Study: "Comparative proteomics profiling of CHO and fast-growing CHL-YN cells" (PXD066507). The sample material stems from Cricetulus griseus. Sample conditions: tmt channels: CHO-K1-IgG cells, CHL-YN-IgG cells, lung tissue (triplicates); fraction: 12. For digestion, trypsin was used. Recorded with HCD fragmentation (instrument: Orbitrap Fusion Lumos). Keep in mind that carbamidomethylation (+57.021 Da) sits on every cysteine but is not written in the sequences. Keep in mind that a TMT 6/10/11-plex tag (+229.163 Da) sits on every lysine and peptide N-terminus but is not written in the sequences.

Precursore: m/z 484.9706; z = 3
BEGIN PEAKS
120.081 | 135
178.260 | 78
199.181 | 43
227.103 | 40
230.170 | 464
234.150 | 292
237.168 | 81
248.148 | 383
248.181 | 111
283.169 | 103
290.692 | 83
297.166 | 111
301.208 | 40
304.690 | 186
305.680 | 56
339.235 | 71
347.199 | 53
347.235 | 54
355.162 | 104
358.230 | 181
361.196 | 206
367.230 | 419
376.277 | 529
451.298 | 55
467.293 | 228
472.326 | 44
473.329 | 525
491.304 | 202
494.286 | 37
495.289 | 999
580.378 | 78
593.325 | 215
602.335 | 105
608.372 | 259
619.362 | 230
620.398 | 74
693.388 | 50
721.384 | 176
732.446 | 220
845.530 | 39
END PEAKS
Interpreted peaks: b3 = 495.29, y1 = 376.28, cleaved tag = 230.17, b3^2+ = 248.15, b4 = 608.37, y3 = 619.36, a3 = 467.29, y4 = 732.45, y2 = 491.30, b4^2+ = 304.69, b2 = 358.23, y3-NH3 = 602.34, a4 = 580.38, b1 = 301.21, y5 = 845.53
Top candidate: AGHLILQDK, 0.99
Mass error: +2.3 ppm
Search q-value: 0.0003
Neutral mass: 1451.890 Da
Residues whose order the peaks leave open: none